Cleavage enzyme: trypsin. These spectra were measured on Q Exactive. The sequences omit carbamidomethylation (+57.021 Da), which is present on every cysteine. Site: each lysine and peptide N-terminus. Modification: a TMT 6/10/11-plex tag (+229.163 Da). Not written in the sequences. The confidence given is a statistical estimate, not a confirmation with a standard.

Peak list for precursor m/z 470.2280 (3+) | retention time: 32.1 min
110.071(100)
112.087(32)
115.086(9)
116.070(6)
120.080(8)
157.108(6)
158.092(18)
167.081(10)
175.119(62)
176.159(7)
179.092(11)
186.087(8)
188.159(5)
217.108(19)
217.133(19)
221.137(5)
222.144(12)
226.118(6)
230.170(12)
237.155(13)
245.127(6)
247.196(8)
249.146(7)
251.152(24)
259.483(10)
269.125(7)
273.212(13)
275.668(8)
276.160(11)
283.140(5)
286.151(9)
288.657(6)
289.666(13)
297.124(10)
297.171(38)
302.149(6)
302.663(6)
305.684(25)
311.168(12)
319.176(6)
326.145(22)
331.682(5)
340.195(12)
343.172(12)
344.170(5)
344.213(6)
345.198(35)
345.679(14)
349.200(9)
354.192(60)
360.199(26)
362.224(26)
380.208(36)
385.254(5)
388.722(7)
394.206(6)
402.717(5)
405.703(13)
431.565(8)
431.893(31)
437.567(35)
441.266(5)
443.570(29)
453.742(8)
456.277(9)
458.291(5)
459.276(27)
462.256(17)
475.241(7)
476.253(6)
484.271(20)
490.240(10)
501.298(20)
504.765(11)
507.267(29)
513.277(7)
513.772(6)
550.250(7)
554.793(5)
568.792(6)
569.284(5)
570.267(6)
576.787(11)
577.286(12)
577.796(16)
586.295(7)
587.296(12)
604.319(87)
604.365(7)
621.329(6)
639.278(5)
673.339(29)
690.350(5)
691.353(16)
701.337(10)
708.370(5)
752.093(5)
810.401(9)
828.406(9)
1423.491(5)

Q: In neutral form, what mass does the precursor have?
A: It comes to 1407.662 Da, via (m/z − 1.00728) × 3.

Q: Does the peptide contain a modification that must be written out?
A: Yes, this peptide has phosphorylation on S4.

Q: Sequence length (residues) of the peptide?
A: A total of 9 residues.

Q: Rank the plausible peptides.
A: DRHS[Phospho]PFGQR
Assignment confidence: 0.99

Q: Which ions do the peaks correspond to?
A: Imm-H at 110.07, Imm-R-NH3 at 112.09, Imm-F at 120.08, y1-H2O at 157.11, y1-NH3 at 158.09, y1 at 175.12, internal GQ at 186.09, internal PF-CO at 217.13, tag ion at 230.17, internal PF at 245.13, b2++ at 251.15, y2-NH3 at 286.15, internal PFG at 302.15, y5++ at 302.66, b3-NH3++ at 311.17, y3-NH3 at 343.17, b1 at 345.20, b4-H3PO4++ at 354.19, y3 at 360.20, b5-H3PO4++ at 402.72, y7-H3PO4++ at 405.70, p-H3PO4+++ at 437.57, b6-H3PO4++ at 476.25, b2-NH3 at 484.27, y4-NH3 at 490.24, b2 at 501.30, b7-H3PO4++ at 504.77, y4 at 507.27, b8-H3PO4++ at 568.79, y5-NH3 at 587.30, y5 at 604.32, b3-NH3 at 621.33, y6-H3PO4 at 673.34, y7-H3PO4 at 810.40